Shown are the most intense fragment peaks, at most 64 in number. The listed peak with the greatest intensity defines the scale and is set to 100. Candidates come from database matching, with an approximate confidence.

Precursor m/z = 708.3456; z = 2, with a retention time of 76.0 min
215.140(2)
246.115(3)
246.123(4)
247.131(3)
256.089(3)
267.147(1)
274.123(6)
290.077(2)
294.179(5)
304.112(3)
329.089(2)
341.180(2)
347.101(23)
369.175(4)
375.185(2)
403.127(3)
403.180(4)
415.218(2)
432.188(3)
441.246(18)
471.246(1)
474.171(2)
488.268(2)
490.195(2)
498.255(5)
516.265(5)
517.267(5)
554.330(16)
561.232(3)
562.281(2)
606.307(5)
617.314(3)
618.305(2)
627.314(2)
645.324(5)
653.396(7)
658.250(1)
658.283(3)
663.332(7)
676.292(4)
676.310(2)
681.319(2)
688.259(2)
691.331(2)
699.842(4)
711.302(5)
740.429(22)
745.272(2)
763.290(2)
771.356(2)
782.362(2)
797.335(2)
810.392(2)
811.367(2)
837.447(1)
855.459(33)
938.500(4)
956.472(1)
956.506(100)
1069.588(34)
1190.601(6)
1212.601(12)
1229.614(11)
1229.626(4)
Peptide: GEC(cam)ITDSVLFFK (confident)
Modified residues: carbamidomethylation on C3 | Molecular formula: C64H98N14O20S | Matched intensity: 72% | Backbone bonds with an ion: 9 of 11 | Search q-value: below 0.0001 | Measured neutral mass: 1414.677 Da | Order not shown by the fragments: G1-E2, F11-K12
Fragment matches:
* 294.179 = y(2)
* 441.246 = y(3)
* 554.330 = y(4)
* 653.396 = y(5)
* 740.429 = y(6)
* 855.459 = y(7)
* 956.506 = y(8)
* 1069.588 = y(9)
* 1229.626 = y(10)
* 347.101 = b(3)
* 561.232 = b(5)
* 763.290 = b(7)
* 837.447 = y(7)-H2O
* 938.500 = y(8)-H2O
* 1212.601 = y(10)-NH3
* 606.307 = y(10)-H2O++
* 329.089 = b(3)-H2O
* 658.250 = b(6)-H2O
* 745.272 = b(7)-H2O
* 215.140 = internal IT
* 274.123 = internal C(cam)I
* 290.077 = internal EC(cam)
* 304.112 = internal TDS
* 403.180 = internal TDSV
* 415.218 = internal DSVL
* 490.195 = internal C(cam)ITD

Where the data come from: For digestion, trypsin was used. Data acquired on timsTOF Pro.